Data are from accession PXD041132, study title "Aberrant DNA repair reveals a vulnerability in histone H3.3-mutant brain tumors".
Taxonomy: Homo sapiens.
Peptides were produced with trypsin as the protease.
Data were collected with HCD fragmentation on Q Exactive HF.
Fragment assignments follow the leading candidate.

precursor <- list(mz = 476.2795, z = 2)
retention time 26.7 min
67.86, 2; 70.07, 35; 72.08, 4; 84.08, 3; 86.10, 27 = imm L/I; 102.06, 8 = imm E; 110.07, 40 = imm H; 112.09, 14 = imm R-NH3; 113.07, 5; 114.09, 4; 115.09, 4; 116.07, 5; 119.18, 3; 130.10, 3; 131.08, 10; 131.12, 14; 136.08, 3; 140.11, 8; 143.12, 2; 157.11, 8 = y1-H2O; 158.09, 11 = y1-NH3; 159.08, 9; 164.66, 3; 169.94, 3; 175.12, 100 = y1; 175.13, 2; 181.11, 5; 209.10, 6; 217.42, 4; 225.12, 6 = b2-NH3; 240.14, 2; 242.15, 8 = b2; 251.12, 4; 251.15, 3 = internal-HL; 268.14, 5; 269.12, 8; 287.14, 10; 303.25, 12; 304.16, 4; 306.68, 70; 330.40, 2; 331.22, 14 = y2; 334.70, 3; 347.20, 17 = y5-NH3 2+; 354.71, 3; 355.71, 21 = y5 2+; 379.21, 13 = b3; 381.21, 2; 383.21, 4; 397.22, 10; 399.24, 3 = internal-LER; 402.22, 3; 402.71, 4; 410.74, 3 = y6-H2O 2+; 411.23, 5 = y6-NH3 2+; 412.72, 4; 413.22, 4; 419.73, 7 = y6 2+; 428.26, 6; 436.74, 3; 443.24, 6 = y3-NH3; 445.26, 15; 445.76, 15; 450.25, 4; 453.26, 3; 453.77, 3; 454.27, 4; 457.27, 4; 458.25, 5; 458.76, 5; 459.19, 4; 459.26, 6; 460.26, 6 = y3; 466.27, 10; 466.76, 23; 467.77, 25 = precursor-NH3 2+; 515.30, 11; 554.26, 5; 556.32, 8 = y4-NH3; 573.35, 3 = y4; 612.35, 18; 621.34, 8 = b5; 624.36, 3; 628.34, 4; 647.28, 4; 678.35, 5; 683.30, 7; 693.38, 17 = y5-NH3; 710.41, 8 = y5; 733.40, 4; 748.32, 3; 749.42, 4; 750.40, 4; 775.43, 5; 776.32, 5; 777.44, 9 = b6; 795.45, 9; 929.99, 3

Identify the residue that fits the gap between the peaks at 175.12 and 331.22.
Spacing 156.10 -> arginine (R), residue mass 156.10.

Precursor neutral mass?
950.544 Da, calculated as (m/z − 1.00728) × 2.

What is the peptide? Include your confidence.
LQHLERR, secure

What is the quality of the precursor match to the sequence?
Theory gives m/z 476.2778; the error is then +3.6 ppm.

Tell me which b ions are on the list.
b2, b3, b5 and b6.